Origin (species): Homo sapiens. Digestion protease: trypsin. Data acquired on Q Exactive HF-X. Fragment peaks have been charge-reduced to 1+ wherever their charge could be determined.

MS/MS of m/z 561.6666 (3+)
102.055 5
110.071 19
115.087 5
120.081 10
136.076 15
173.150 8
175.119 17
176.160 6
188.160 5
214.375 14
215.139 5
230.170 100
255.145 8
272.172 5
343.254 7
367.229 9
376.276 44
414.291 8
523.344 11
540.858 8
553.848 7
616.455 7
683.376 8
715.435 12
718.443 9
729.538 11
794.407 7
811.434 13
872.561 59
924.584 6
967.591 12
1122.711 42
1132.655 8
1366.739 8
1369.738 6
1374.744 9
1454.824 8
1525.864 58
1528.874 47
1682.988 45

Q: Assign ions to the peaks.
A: 376.28 -> y1, 523.34 -> y2, 683.38 -> y3, 811.43 -> y4, 872.56 -> b4, 794.41 -> y4-NH3, 616.46 -> a2, 729.54 -> a3, 1682.99 -> prec, 120.08 -> imm(F), 230.17 -> tag ion

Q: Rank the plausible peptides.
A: (+229.16)-GK(+229.16)IDQC(+57.02)FK(+229.16)
Confidence: 0.99
Could also be: nothing close

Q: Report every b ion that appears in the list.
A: b4.

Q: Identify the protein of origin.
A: Sterile alpha motif domain-containing protein 9 (SAMD9, Q5K651), residues 1496 to 1503.